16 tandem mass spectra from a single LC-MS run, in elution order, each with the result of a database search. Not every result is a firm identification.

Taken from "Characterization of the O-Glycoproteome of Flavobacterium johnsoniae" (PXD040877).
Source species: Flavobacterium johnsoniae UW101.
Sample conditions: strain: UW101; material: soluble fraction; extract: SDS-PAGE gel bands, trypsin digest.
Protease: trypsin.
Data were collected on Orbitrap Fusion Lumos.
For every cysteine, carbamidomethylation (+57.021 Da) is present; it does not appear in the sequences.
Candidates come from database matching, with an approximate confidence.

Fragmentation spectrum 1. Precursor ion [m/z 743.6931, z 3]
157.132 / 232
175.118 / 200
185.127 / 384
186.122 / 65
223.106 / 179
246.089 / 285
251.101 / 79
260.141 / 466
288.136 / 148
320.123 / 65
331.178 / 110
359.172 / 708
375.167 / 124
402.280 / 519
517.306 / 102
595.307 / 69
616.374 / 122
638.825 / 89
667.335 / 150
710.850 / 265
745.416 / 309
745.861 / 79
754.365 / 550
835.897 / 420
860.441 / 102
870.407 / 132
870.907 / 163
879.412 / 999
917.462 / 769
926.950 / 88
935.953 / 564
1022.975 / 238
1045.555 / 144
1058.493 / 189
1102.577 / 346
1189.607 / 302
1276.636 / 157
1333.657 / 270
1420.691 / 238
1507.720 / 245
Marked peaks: none
Top candidate: no reliable match

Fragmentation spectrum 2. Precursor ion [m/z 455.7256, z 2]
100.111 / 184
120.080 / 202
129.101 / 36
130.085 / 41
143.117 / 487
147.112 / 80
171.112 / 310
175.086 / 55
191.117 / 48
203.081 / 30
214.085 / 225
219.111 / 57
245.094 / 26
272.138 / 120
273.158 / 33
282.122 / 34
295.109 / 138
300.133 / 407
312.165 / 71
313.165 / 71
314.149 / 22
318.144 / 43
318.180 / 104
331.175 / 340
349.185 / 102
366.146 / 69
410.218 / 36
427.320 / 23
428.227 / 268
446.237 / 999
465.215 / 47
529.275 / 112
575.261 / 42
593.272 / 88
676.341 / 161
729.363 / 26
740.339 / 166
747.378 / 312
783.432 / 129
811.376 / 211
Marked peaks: 147.112: y1 +K, 349.185: y2 +W[+15.9949], 446.237: y3 +P, 593.272: y4 +M[+15.9949], 740.339: y5 +F, 811.376: y6 +A, 171.112: b2 +VA, 318.180: b3 +F, 465.215: b4 +M[+15.9949], 129.101: y1-18, 130.085: y1-17, 331.175: y2-18, 428.227: y3-18, 529.275: y4-64, 575.261: y4-18, 676.341: y5-64, 747.378: y6-64, 143.117: a2, 191.117: int(AF-28), 219.111: int(AF), 245.094: int(M[+15.9949]P), 272.138: int(PW[+15.9949]-28), 295.109: int(FM[+15.9949]), 300.133: int(PW[+15.9949]), 366.146: int(AFM[+15.9949]), 120.080: immonium F
Top candidate: VAFM[+15.9949]PW[+15.9949]K
Estimated probability: 75%

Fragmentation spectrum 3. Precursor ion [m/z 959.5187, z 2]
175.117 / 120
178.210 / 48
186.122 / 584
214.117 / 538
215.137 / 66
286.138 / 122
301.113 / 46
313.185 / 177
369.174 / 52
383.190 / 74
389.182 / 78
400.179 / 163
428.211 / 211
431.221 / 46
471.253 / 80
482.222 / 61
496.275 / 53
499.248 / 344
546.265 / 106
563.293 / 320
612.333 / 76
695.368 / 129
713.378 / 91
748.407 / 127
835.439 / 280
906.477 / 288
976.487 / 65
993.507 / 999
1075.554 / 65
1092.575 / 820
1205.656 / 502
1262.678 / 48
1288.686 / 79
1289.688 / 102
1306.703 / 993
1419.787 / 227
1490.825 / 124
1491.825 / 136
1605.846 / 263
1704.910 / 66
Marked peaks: 175.117: y1 +R, 563.293: y4 +P[+15.9949]M[+15.9949]K, 748.407: y6 +GK, 835.439: y7 +S, 906.477: y8 +A, 993.507: y9 +S, 1092.575: y10 +V, 1205.656: y11 +L, 1306.703: y12 +T, 1419.787: y13 +I, 1490.825: y14 +A, 1605.846: y15 +D, 1704.910: y16 +V, 214.117: b2 +NV, 313.185: b3 +V, 428.211: b4 +D, 499.248: b5 +A, 612.333: b6 +I, 713.378: b7 +T, 546.265: y4-17, 976.487: y9-17, 1075.554: y10-17, 1288.686: y12-18, 1289.688: y12-17, 482.222: b5-17, 695.368: b7-18, 186.122: a2, 471.253: a5, 215.137: int(IT), 286.138: int(VDA), 389.182: int(KP[+15.9949]M[+15.9949]), 1491.825: y14 13C
Top candidate: NVVDAITLVSASGKP[+15.9949]M[+15.9949]KR
Estimated probability: 25%

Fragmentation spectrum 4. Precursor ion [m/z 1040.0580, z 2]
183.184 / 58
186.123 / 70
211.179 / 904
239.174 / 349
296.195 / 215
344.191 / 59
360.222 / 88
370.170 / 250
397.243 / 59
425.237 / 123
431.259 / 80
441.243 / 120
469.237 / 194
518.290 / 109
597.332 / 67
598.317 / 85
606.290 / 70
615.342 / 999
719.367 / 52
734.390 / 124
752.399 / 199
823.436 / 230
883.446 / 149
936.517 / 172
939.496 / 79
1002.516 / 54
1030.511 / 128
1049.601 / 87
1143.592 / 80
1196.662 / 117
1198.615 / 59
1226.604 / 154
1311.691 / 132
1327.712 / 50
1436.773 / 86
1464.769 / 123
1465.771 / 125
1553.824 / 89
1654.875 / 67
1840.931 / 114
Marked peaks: 360.222: y3 +NVK, 431.259: y4 +A, 518.290: y5 +S, 615.342: y6 +P, 752.399: y7 +H, 823.436: y8 +A, 936.517: y9 +I, 1049.601: y10 +I, 1196.662: y11 +F, 1311.691: y12 +D, 1553.824: y15 +GGK, 1654.875: y16 +T, 1840.931: y18 +GE, 239.174: b2 +[+26.0157]-IV, 296.195: b3 +G, 425.237: b4 +E, 883.446: b9, 1030.511: b10 +F, 1143.592: b11 +I, 1327.712: b13 +IA, 1464.769: b14 +H, 597.332: y6-18, 598.317: y6-17, 734.390: y7-18, 211.179: a2, 397.243: a4, 1002.516: a10, 1436.773: a14, 186.123: int(GK), 344.191: int(TGGK), 370.170: int(PSAN), 469.237: int(PSANV), 1465.771: b14 13C
Top candidate: [+26.0157]-IVGETGGKDFIIAHPSANVK
Estimated probability: 90%
Modifications: an acetaldehyde adduct on the N-terminus; Explained intensity: 91%

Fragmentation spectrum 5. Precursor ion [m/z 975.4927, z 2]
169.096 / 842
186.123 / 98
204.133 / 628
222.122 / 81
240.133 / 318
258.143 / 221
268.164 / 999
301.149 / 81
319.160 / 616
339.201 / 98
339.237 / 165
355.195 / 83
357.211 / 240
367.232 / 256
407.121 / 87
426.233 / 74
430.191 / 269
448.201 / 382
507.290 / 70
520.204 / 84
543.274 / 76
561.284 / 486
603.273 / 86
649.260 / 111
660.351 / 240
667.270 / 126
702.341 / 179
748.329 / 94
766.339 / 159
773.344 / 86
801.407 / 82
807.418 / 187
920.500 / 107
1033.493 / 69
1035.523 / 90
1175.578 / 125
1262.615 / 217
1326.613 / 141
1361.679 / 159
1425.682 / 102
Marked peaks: 204.133: y2 +GK, 319.160: y3 +N[+0.9840], 448.201: y4 +E, 561.284: y5 +I, 660.351: y6 +V, 807.418: y7 +F, 920.500: y8 +L, 1035.523: y9 +D, 1326.613: y12 +SGM[+15.9949], 1425.682: y13 +V, 258.143: b2 +EK, 355.195: b3 +P, 426.233: b4 +A, 186.123: y2-18, 301.149: y3-18, 430.191: y4-18, 543.274: y5-18, 1262.615: y12-64, 1361.679: y13-64, 240.133: b2-18, 507.290: b5-18, 169.096: int(PA), 268.164: int(PAV), 357.211: int(AVVS), 367.232: int(PAVV), 407.121: int(SGM[+15.9949]D)
Top candidate: EKPAVVSGM[+15.9949]DLFVIEN[+0.9840]GK
Estimated probability: 99%
Modifications: oxidation on M9 and deamidation on N16; Chemical formula: C86H140N20O29S; Explained intensity: 82%

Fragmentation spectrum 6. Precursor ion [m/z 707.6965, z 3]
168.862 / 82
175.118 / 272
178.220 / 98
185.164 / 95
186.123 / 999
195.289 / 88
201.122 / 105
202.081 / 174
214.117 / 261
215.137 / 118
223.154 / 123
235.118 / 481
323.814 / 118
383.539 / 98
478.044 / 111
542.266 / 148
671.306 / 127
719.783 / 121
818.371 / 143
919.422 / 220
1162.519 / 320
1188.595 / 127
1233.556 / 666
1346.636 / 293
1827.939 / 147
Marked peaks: 175.118: y1 +R, 542.266: y4 +SHE[+14.0157], 671.306: y5 +E, 818.371: y6 +F, 919.422: y7 +T, 1162.519: y9 +GW, 1233.556: y10 +A, 1346.636: y11 +I, 214.117: b2 +NV, 186.123: a2, 215.137: int(LT), 235.118: int(PH)
Top candidate: NVLLTPHIAGWTFESHE[+14.0157]R
Estimated probability: 80%

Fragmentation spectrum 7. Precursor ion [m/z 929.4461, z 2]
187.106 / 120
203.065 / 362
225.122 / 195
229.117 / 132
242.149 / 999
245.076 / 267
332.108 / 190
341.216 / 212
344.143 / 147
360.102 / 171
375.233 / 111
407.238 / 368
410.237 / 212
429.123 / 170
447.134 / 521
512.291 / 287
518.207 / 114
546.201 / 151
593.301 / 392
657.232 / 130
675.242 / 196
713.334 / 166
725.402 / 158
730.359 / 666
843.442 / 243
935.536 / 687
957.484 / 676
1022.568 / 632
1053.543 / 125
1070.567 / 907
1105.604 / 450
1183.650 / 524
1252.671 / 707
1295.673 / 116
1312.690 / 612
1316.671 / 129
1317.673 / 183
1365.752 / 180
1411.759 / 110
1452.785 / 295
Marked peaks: 407.238: y3 +GFR[+28.0313], 593.301: y5 +GE, 730.359: y6 +H, 843.442: y7 +I, 957.484: y8 +N, 1070.567: y9 +L, 1183.650: y10 +I, 1312.690: y11 +E, 1411.759: y12 +V, 203.065: b2 +SD, 332.108: b3 +E, 447.134: b4 +D, 546.201: b5 +V, 675.242: b6 +E, 713.334: y6-17, 1053.543: y9-17, 1295.673: y11-17, 429.123: b4-18, 657.232: b6-18, 518.207: a5, 229.117: int(VE), 245.076: int(DE), 341.216: int(ILN), 344.143: int(EDV), 360.102: int(DED)
Top candidate: SDEDVEILNIHGEGFR[+28.0313]
Estimated probability: 85%
Modifications: dimethylation on R16; Chemical formula: C80H124N22O29; Explained intensity: 59%

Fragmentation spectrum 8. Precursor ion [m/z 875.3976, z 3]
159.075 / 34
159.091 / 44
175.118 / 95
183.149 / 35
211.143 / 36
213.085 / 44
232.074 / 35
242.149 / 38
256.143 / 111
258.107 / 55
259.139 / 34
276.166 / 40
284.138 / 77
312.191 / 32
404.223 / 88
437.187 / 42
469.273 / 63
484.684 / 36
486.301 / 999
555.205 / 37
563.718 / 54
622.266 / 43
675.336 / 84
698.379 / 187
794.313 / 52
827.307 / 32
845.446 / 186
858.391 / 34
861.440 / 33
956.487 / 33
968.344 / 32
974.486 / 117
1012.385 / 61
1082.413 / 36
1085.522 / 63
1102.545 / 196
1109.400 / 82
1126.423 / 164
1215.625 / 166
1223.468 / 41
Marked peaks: 175.118: y1 +R, 276.166: y2 +T, 486.301: y4 +PI, 698.379: y6 +PD, 845.446: y7 +F, 974.486: y8 +E, 1102.545: y9 +Q, 1215.625: y10 +L, 827.307: b8, 1012.385: b10 +AN, 1126.423: b11 +N, 563.718: b11(2+), 1223.468: b12 +P, 259.139: y2-17, 469.273: y4-17, 956.487: y8-18, 1085.522: y9-17, 1109.400: b11-17, 555.205: b11-17(2+), 183.149: int(PI-28), 211.143: int(PI), 213.085: int(PD), 242.149: int(LQ), 256.143: int(PW-28), 258.107: int(QE), 284.138: int(PW), 312.191: int(PIT), 437.187: int(HANN), 159.091: immonium W
Top candidate: [+43.0058]-TGMGDGQHANNPWLQEFPDPITR
Estimated probability: 35%

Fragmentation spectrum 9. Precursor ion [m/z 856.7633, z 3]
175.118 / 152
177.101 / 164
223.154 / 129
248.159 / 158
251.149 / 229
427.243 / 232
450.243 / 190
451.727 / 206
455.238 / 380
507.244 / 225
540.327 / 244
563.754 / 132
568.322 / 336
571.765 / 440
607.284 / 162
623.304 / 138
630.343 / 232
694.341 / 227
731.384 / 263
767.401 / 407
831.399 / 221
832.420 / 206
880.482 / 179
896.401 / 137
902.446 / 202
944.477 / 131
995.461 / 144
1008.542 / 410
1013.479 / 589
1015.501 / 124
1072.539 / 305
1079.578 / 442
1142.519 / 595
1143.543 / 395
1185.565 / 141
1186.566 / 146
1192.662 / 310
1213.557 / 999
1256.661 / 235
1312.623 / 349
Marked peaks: 248.159: y2 +TK, 623.304: y5 +M[+15.9949]DL, 694.341: y6 +A, 831.399: y7 +H, 944.477: y8 +L, 1072.539: y10 +GA, 1256.661: y12 +LA, 455.238: b4, 568.322: b5 +L, 731.384: b6 +Y, 902.446: b8 +NG, 451.727: b8(2+), 1013.479: b9 +Q[-17.0265], 507.244: b9(2+), 1142.519: b10 +E, 571.765: b10(2+), 1213.557: b11 +A, 607.284: b11(2+), 1312.623: b12 +V, 630.343: y6-64, 767.401: y7-64, 880.482: y8-64, 1008.542: y10-64, 1079.578: y11-64, 1192.662: y12-64, 995.461: b9-18, 177.101: a2, 427.243: a4, 540.327: a5, 1185.565: a11, 223.154: int(LH-28), 251.149: int(LH), 1186.566: a11 13C
Top candidate: GFLHLYNGQ[-17.0265]EAVLAGALHAM[+15.9949]DLTK
Estimated probability: 55%
Could also be: GFLHLYN[-17.0265]GQEAVLAGALHAM[+15.9949]DLTK (20%)
The fragments leave the site open.

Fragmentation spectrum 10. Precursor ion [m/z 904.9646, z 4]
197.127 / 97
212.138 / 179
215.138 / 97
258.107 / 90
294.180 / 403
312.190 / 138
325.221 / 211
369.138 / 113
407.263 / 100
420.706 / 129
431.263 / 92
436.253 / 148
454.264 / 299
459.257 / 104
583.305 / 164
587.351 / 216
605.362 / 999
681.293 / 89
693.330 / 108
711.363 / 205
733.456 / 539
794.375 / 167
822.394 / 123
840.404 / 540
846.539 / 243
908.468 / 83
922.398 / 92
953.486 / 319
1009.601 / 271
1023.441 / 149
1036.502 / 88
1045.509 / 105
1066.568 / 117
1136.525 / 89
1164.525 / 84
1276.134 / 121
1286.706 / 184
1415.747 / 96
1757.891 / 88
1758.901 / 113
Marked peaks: 294.180: y2 +FK, 407.263: y3 +L, 605.362: y5 +PT, 733.456: y6 +K, 846.539: y7 +I, 1009.601: y8 +Y, 1286.706: y11 +GGY, 1415.747: y12 +E, 1757.891: y16, 1276.134: y24(2+), 197.127: b2 +[+26.0157]-LG, 325.221: b3 +K, 454.264: b4 +E, 583.305: b5 +E, 711.363: b7 +GA, 840.404: b8 +E, 420.706: b8(2+), 953.486: b9 +L, 1066.568: b10 +L, 587.351: y5-18, 436.253: b4-18, 822.394: b8-18, 1036.502: b21-17(2+), 215.138: int(LT), 258.107: int(EGA), 312.190: int(PTL), 459.257: int(PTLF), 1758.901: y16 13C
Top candidate: [+26.0157]-LGKEEGAELLTGGDVNHLGGDLEGGYYIKPTLFK
Estimated probability: 90%
Modifications: an acetaldehyde adduct on the N-terminus; Explained intensity: 82%

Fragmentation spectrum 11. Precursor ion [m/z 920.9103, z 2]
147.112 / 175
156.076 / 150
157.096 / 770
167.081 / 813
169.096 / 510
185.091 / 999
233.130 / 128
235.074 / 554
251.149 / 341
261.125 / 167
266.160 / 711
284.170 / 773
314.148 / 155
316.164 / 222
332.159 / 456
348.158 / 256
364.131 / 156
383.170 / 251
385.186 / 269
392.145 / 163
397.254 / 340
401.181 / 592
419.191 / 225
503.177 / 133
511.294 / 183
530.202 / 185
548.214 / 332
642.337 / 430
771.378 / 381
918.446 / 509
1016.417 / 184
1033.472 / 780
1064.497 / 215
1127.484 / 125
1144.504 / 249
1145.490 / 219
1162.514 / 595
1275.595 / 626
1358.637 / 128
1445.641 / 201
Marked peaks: 147.112: y1 +K, 284.170: y2 +H, 397.254: y3 +L, 511.294: y4 +N, 642.337: y5 +M, 771.378: y6 +E, 918.446: y7 +F, 1033.472: y8 +D, 1162.514: y9 +E, 1275.595: y10 +L, 185.091: b2 +[+42.0106]-AA, 332.159: b3 +F, 419.191: b4 +S, 266.160: y2-18, 1144.504: y9-18, 1145.490: y9-17, 1358.637: y11-64, 167.081: b2-18, 314.148: b3-18, 401.181: b4-18, 548.214: b5-18, 157.096: a2, 233.130: int(M[+15.9949]L-28), 235.074: int(SM[+15.9949]), 251.149: int(LH), 261.125: int(M[+15.9949]L), 348.158: int(SM[+15.9949]L), 392.145: int(EDF)
Top candidate: [+42.0106]-AAFSM[+15.9949]LEDFEMNLHK
Estimated probability: 90%
Modifications: acetylation on the N-terminus and oxidation on M5; Chemical formula: C81H121N19O26S2; Explained intensity: 82%

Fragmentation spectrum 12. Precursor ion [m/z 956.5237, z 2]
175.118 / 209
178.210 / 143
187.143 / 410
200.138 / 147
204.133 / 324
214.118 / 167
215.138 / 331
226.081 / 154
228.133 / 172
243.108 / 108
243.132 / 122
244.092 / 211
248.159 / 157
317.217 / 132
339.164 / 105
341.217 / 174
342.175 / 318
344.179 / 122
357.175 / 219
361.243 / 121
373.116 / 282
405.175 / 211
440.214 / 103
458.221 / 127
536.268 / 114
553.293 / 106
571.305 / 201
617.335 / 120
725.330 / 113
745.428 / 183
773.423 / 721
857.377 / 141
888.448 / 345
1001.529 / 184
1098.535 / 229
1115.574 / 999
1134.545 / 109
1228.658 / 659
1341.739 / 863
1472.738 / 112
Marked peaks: 175.118: y1 +R, 617.335: y6, 773.423: y7 +K[+27.9949], 888.448: y8 +D, 1001.529: y9 +L, 1115.574: y10 +N, 1228.658: y11 +I, 1341.739: y12 +L, 215.138: b2 +TI, 344.179: b3 +E, 458.221: b4 +N, 571.305: b5 +I, 440.214: b4-18, 553.293: b5-18, 187.143: a2, 200.138: int(NI-28), 226.081: int(EN-18), 228.133: int(NI), 243.132: int(IE), 244.092: int(EN), 339.164: int(IEN-18), 341.217: int(NIL), 357.175: int(IEN)
Top candidate: TIENILINLDK[+27.9949]SNAAVR
Estimated probability: 90%
Modifications: formylation on K11; Chemical formula: C82H142N24O28; Explained intensity: 70%

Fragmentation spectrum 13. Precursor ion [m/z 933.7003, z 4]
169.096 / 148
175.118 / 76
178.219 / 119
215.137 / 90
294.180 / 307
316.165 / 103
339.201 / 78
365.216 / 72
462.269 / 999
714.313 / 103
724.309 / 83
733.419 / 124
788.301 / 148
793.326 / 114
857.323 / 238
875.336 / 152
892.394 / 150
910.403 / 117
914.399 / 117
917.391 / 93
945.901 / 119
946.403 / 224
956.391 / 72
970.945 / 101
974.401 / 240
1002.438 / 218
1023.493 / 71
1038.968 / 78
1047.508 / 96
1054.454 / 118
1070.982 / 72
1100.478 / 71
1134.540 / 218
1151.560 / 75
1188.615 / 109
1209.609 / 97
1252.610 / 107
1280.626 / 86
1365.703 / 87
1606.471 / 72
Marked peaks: 294.180: y2 +FK, 365.216: y3 +A, 462.269: y4 +P, 733.419: y7 +TGI, 1151.560: y11, 1252.610: y12 +T, 1365.703: y13 +I, 788.301: b6, 875.336: b7 +S, 974.401: b8 +V, 945.901: b16(2+), 1002.438: b17(2+) +I, 1070.982: b18(2+) +H, 714.313: b18(3+), 1134.540: y11-17, 1188.615: y12-64, 857.323: b7-18, 956.391: b8-18, 946.403: a8, 169.096: int(PA), 215.137: int(IT), 316.165: int(PAF), 339.201: int(GIPA)
Top candidate: HM[+31.9898]MNLESVITYEGTHDIHLLITGM[+15.9949]DVTGIPAFK
Estimated probability: 20%
Could also be: HMM[+31.9898]NLESVITYEGTHDIHLLITGM[+15.9949]DVTGIPAFK (20%)
The fragments leave the site open.

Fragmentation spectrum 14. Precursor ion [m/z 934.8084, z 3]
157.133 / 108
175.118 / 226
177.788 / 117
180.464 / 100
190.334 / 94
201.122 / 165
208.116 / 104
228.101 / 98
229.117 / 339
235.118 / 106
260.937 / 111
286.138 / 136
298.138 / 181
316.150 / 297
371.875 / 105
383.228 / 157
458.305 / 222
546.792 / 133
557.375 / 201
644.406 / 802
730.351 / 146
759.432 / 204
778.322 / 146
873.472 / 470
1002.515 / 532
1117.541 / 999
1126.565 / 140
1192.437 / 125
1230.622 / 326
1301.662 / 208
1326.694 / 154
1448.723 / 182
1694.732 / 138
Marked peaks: 458.305: y4, 557.375: y5 +V, 644.406: y6 +S, 759.432: y7 +D, 873.472: y8 +N, 1002.515: y9 +E, 1117.541: y10 +D, 1230.622: y11 +L, 1301.662: y12 +A, 1448.723: y13 +F, 229.117: b2 +ID, 316.150: b3 +S, 298.138: b3-18, 201.122: a2, 286.138: int(IDG)
Top candidate: IDSIFDHKIDGIFALDENDSVAALR[+28.0313]
Estimated probability: 55%

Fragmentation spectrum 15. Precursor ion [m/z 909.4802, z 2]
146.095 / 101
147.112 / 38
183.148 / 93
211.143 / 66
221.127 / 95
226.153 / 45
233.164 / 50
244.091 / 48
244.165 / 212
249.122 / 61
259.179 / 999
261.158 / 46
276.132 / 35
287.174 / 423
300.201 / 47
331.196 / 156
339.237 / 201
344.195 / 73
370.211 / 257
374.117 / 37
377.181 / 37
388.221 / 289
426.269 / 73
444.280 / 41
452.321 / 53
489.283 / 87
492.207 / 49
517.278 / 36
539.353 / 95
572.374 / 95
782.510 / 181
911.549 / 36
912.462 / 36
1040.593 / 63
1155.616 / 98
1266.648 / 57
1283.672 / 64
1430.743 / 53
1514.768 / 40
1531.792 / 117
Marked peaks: 147.112: y1 +K, 244.165: y2 +P, 331.196: y3 +S, 444.280: y4 +L, 572.374: y5 +K, 782.510: y7 +PI, 911.549: y8 +E, 1040.593: y9 +E, 1155.616: y10 +D, 1283.672: y11 +Q, 1430.743: y12 +F, 1531.792: y13 +T, 287.174: b2 +[+26.0157]-FL, 388.221: b3 +T, 226.153: y2-18, 426.269: y4-18, 1266.648: y11-17, 1514.768: y13-17, 370.211: b3-18, 517.278: b4-18, 146.095: a1, 259.179: a2, 183.148: int(PI-28), 211.143: int(PI), 221.127: int(TF-28), 244.091: int(QD), 249.122: int(TF), 276.132: int(FQ), 339.237: int(PIK), 374.117: int(DEE), 377.181: int(TFQ), 452.321: int(PIKL), 492.207: int(TFQD), 539.353: int(PIKLS)
Top candidate: [+26.0157]-FLTFQDEEPIKLSPK
Estimated probability: 80%

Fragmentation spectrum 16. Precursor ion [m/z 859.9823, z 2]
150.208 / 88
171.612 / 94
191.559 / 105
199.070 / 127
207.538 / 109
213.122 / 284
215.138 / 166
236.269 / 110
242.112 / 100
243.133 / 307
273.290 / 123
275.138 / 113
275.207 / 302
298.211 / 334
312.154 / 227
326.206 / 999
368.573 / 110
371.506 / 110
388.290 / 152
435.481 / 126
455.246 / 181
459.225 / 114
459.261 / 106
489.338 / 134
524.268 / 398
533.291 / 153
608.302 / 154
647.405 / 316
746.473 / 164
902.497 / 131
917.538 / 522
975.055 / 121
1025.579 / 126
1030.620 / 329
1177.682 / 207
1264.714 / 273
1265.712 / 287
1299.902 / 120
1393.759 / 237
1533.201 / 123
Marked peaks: 275.207: y2 +KK, 388.290: y3 +L, 489.338: y4 +T, 647.405: y6 +GT, 746.473: y7 +V, 917.538: y9 +GN, 1030.620: y10 +L, 1177.682: y11 +F, 1264.714: y12 +S, 1393.759: y13 +E, 213.122: b2 +[+27.9949]-LA, 326.206: b3 +L, 455.246: b4 +E, 524.268: b5-18, 298.211: a3, 215.138: int(TL), 243.133: int(LE), 1265.712: y12 13C
Top candidate: [+27.9949]-LALESFLGNVGTTLKK
Estimated probability: 90%
Modifications: formylation on the N-terminus; Chemical formula: C78H131N19O24; Explained intensity: 68%